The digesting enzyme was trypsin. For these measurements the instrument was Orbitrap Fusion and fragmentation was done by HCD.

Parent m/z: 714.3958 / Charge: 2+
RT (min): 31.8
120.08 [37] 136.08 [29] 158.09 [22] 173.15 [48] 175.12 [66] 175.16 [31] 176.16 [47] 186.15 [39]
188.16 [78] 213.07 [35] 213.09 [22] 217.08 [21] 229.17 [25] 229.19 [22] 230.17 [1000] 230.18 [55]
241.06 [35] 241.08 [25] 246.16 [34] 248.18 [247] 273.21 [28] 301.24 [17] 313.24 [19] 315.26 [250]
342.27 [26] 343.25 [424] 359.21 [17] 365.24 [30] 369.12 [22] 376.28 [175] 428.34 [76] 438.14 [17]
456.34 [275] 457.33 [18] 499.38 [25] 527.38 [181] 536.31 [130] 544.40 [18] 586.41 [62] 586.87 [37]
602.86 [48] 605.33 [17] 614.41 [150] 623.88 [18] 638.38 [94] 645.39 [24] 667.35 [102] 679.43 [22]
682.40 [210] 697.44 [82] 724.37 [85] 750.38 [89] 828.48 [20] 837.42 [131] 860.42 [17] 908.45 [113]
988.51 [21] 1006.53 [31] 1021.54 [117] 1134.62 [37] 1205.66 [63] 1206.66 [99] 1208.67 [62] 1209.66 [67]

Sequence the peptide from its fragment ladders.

The precursor has m/z 714.3958 and charge 2+, which gives a neutral mass of 1426.777 Da.

y series, C-terminal residue first, counted from water plus a proton (19.018):
y1 376.28: +357.26 = K(+229.16)
y2 536.31: +160.03 = C(+57.02)
y3 667.35: +131.04 = M
Gap from the last y ion to MH+: 760.43 = an unread stretch

b series | from N-terminus | start H+ (1.007):
b1 343.25: +342.24 = L/I with the terminal +229.16
b2 456.34: +113.09 = L/I
b3 527.38: +71.04 = A
b4 614.41: +87.03 = S

The complement of y 667.35 lies 147.03 from b 614.41: M(+15.99)

With a calculated mass of 1426.775 Da, (tmt)-LLASM(ox)MC(cam)K(tmt) is the matched peptide. The ladders do not distinguish L from I.

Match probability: 0.98
What each peak is: y1 = 376.28, y2 = 536.31, y3 = 667.35, b1 = 343.25, b2 = 456.34, b3 = 527.38, b4 = 614.41, y4-CH4SO = 750.38, y5-CH4SO = 837.42, y6-CH4SO = 908.45, y7-CH4SO = 1021.54, b5-CH4SO = 697.44, b6-CH4SO = 828.48, b7-CH4SO = 988.51, a1 = 315.26, a2 = 428.34, a3 = 499.38, a4 = 586.41, parent-CH4SO++ = 682.40, cleaved tag = 230.17